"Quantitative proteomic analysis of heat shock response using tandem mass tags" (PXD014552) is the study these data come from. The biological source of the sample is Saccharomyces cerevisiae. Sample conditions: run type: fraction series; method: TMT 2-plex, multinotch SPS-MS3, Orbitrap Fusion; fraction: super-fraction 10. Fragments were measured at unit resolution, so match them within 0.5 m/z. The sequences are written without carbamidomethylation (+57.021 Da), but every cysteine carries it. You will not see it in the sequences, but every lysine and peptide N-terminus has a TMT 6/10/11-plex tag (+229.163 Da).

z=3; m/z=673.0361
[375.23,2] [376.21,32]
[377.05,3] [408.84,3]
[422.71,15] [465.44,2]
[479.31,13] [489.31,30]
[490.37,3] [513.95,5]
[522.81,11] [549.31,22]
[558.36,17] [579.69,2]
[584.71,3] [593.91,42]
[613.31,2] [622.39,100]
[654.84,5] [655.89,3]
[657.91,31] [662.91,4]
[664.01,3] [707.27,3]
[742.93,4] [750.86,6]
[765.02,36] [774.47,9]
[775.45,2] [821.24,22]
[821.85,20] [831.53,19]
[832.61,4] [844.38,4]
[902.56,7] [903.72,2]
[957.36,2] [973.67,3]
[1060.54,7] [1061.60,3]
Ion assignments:
y1 +K 376.21
y2 +L 489.31
y4 +VW 774.47
y5 +G 831.53
y6 +A 902.56
y7 +A 973.67
y8 +S 1060.54
b4 707.27
b5 +H 844.38
b5++ 422.71
b6 +I 957.36
b6++ 479.31
b7++ +S 522.81
b8++ +A 558.36
b9++ +A 593.91
b10++ +G 622.39
b12++ +VW 765.02
b13++ +L 821.24
b8-H2O++ 549.31
b9-H2O++ 584.71
b11-H2O++ 662.91
y1 13C 377.05
y2 13C 490.37
y4 13C 775.45
y5 13C 832.61
y6 13C 903.72
y8 13C 1061.60
ID: CTTDHISAAGVWLK
How sure: high
Alternative assignments: -
PTMs: only the fixed ones
Elemental formula: C84[13C]8H147N21[15N]2O25S
Theoretical neutral mass: 2016.0868 Da
Share of listed intensity explained: 83%
Species: Saccharomyces cerevisiae
Order not fixed by the main ion series: C1-D4, V11-W12